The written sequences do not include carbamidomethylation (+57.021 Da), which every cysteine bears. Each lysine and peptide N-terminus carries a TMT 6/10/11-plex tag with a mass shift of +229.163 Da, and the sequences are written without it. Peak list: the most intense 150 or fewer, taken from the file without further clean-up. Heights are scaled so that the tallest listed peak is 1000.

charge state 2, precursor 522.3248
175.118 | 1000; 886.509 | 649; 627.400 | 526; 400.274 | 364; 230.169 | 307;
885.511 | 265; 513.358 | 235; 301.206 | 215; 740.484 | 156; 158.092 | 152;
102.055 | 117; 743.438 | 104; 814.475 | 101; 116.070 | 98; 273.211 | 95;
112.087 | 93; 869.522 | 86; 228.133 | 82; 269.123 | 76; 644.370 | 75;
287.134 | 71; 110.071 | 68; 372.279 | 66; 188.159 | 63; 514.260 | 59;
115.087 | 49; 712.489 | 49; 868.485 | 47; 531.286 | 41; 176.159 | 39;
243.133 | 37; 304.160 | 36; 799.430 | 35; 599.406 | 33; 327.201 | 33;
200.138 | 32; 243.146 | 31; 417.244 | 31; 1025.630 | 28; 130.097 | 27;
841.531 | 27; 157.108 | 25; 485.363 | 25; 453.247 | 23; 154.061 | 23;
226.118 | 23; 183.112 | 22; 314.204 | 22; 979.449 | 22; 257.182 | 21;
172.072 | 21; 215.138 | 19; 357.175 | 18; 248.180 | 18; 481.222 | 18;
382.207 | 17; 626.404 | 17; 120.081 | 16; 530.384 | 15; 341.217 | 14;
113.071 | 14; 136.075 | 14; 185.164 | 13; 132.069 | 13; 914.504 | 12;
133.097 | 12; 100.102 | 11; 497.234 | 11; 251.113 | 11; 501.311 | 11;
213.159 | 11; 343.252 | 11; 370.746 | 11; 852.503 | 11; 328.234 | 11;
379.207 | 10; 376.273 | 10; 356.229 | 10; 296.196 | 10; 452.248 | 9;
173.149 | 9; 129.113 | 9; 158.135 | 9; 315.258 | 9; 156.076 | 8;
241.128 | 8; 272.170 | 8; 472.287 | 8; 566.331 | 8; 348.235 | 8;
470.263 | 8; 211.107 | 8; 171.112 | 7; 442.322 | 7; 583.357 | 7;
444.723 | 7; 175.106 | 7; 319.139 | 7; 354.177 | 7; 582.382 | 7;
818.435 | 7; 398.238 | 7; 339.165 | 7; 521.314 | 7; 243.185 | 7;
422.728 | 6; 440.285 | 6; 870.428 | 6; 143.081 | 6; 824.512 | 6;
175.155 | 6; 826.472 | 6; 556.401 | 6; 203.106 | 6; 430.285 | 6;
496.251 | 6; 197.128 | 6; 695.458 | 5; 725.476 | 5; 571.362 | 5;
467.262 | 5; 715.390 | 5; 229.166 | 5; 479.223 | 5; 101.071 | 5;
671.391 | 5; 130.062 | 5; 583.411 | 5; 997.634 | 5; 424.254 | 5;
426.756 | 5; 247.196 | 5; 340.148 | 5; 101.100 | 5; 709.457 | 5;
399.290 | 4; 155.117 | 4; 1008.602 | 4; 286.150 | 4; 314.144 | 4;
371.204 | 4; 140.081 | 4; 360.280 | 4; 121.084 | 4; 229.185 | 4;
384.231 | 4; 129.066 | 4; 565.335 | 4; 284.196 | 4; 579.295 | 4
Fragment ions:
ion	m/z
y1	175.118
y2	304.160
y3	417.244
y4	531.286
y5	644.370
y6	743.438
b1	301.206
b2	400.274
b3	513.358
b4	627.400
b5	740.484
b6	869.522
y1-H2O	157.108
y1-NH3	158.092
y2-H2O	286.150
y2-NH3	287.134
y4-NH3	514.260
b6-NH3	852.503
a1	273.211
a2	372.279
a3	485.363
a4	599.406
a5	712.489
a6	841.531
VI-CO internal	185.164
IN-CO internal	200.138
VI internal	213.159
LE-CO internal	215.138
IN internal	228.133
LE internal	243.133
VIN internal	327.201
NLE-H2O internal	339.165
INL internal	341.217
NLE internal	357.175
VINL internal	440.285
Imm-E	102.055
Imm-R-NH3	112.087
Imm-R	129.113
cleaved tag	230.169
Best candidate: AVINLER 99%
PTMs: only the fixed ones
Chemical formula: C43[13C]4H83N12[15N]O13
Mass error: +1.2 ppm
Explained intensity: 64%
Bond coverage: 6 of 6
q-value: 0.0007
Protein match: Calx-beta domain-containing protein (NEMVEDRAFT_v1g216895, A7SSS2)
Order not shown by the fragments: none

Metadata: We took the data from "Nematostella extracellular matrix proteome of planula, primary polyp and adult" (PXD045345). The sample analysed here came from Nematostella vectensis. Sample details: material: decellularized mesoglea (extracellular matrix). Digested with trypsin. The experiment used Q Exactive as its mass spectrometer.